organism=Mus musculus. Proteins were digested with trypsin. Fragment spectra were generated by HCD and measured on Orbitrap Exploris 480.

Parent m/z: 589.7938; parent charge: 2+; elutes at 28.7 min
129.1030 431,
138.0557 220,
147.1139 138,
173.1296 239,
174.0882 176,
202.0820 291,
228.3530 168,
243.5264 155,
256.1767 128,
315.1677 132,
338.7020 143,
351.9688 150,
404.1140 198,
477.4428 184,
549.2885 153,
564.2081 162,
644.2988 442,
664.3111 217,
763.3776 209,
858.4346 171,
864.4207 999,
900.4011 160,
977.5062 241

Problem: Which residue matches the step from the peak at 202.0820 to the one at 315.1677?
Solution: The residue mass of leucine or isoleucine (L/I) is 113.0841, which matches the gap of 113.0857.

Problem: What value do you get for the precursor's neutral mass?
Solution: 1177.573 Da, calculated as (m/z − 1.00728) × 2.

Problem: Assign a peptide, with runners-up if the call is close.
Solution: NSITVDNC(cam)KK - 99%

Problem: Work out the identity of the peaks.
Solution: {"y1-H2O": 129.1030, "y1": 147.1139, "a2": 174.0882, "b2": 202.0820, "b3": 315.1677, "y4": 549.2885, "y5": 664.3111, "y6": 763.3776, "y7": 864.4207, "y8": 977.5062}

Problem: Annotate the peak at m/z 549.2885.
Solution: m/z 549.2885 is identified as y4, representing the last 4 residues (NCKK), charge 1+.

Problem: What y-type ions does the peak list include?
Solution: y1, y4, y5, y6, y7 and y8.